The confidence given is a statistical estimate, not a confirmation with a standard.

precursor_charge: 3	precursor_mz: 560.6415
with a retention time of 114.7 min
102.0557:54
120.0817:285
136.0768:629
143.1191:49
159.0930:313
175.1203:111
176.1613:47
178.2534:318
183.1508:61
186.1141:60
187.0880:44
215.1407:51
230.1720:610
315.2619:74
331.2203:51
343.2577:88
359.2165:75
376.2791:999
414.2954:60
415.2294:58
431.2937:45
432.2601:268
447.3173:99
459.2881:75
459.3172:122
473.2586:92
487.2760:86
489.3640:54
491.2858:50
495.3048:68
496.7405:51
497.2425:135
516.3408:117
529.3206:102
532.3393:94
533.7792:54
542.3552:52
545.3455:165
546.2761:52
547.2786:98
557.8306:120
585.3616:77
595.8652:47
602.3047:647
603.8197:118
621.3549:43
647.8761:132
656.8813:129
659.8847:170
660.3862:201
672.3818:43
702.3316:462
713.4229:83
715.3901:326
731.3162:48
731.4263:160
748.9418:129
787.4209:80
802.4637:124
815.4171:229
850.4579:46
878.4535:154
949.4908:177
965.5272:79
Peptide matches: {"(tmt)-EQDIYAWIGSLR": 0.99}
Modifications: a TMT 6/10/11-plex tag on the N-terminus
Molecular formula: C74[13C]4H119N18[15N]O22
Mass error: +8.6 ppm
Source protein: Tryptophan synthase alpha chain (trpA, B8FVH7)
Location: 266-277
Taxon: Desulfitobacterium hafniense
Measured neutral mass: 1678.903 Da
Order not fixed by the main ion series: G9-L11
Peak identities: y1 at 175.1203 | y4 at 432.2601 | y5 at 545.3455 | y6 at 731.4263 | y7 at 802.4637 | y8 at 965.5272 | b1 at 359.2165 | b2 at 487.2760 | b3 at 602.3047 | b4 at 715.3901 | b5 at 878.4535 | b6 at 949.4908 | y4-NH3 at 415.2294 | a1 at 331.2203 | a5 at 850.4579 | immonium E at 102.0557 | immonium Y at 136.0768 | immonium W at 159.0930 | intact tag at 230.1720

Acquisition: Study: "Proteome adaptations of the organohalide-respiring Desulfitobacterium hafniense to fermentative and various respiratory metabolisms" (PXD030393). Source organism: Desulfitobacterium hafniense DCB-2. Experimental condition: strain: DCB-2; material: cells; extract: OFF-Gel peptide fraction; fraction: 01. Protein cleavage by trypsin. Run on Orbitrap Fusion Lumos, fragmented with HCD.